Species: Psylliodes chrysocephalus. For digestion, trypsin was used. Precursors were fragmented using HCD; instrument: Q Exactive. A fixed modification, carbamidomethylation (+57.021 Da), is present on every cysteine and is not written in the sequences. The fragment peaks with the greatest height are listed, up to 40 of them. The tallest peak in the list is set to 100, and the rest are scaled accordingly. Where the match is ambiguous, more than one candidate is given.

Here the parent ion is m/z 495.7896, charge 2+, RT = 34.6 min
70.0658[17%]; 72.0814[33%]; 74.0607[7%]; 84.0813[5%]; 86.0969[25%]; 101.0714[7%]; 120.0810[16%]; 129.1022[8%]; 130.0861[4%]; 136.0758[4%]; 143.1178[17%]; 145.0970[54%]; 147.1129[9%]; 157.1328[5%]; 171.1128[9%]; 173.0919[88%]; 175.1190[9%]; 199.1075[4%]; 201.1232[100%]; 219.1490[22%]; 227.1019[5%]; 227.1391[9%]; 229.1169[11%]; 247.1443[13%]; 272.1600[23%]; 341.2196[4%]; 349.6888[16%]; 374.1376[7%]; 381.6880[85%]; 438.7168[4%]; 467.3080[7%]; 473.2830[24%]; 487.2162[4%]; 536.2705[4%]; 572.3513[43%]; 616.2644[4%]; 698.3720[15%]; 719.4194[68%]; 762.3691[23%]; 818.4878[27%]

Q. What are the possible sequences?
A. TAVFVNIAR [high, 99%]

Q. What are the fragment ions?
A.
mz,ion
175.1190,y1
473.2830,y4
572.3513,y5
719.4194,y6
818.4878,y7
173.0919,b2
272.1600,b3
74.0607,a1
145.0970,a2
143.1178,AV-CO internal
171.1128,AV internal
219.1490,VF-CO internal
247.1443,VF internal
72.0814,V immonium
86.0969,L/I immonium
120.0810,F immonium

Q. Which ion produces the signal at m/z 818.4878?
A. What appears at m/z 818.4878 is y7, namely the last 7 residues (VFVNIAR), charge 1+.

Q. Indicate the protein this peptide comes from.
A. Glyoxylate reductase/hydroxypyruvate reductase (PSYICH_LOCUS36, A0A9P0CG54), residues 230 to 238.